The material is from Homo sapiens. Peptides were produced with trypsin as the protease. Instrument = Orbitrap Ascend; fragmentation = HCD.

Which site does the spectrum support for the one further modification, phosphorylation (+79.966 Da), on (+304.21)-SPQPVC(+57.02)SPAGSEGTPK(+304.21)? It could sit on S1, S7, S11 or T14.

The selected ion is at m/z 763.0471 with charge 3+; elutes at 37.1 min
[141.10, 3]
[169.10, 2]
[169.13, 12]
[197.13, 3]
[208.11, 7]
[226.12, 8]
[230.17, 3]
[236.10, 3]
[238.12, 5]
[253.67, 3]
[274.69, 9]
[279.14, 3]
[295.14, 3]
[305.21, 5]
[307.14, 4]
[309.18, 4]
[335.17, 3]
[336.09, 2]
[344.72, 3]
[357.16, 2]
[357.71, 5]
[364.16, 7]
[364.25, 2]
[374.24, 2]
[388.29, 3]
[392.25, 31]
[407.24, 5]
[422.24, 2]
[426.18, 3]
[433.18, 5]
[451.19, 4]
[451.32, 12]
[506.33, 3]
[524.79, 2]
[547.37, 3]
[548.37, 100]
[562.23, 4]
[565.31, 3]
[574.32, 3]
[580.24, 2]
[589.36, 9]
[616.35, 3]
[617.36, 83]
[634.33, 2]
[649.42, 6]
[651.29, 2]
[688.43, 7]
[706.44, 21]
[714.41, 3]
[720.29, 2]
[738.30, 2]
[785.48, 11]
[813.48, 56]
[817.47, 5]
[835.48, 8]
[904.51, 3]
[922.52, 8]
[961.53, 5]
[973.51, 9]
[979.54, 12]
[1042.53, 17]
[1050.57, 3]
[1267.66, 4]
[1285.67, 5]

Assigned site S7: (+304.21)-SPQPVC(+57.02)S(+79.97)PAGSEGTPK(+304.21). A fit to y9++ at 574.32, y6+ at 922.52 and y7+ at 979.54 is obtained with S7 and not with S11. S7, not S1, is consistent with b1+ at 392.25, b3+ at 617.36 and b5+ at 813.48. y4+ at 706.44, y5+ at 835.48 and y7+ at 979.54 can be matched with the modification on S7, but not with it on T14.

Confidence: 99%
Peak assignments: 548.37 = y2+, 617.36 = b3+, 813.48 = b5+, 392.25 = b1+, 706.44 = y4+, 1042.53 = b7-H3PO4+, 979.54 = y7+, 169.13 = int(PV-CO), 451.32 = y1+, 785.48 = a5+, 589.36 = a3+, 274.69 = y2++, 973.51 = b6+, 226.12 = int(PQ), 835.48 = y5+, 922.52 = y6+, 688.43 = y4-H2O+, 649.42 = y3+, 961.53 = y7-H2O+, 817.47 = y5-H2O+, 305.21 = cleaved tag, 574.32 = y9++, 714.41 = b4+, 197.13 = int(PV), 565.31 = y9-H2O++, 904.51 = y6-H2O+, 344.72 = y4-H2O++, 1050.57 = y8+, 141.10 = int(PA-CO), 336.09 = int(S(+79.97)PA), 357.16 = int(PVC(+57.02)), 364.25 = a1+, 422.24 = int(PQPV), 169.10 = int(PA)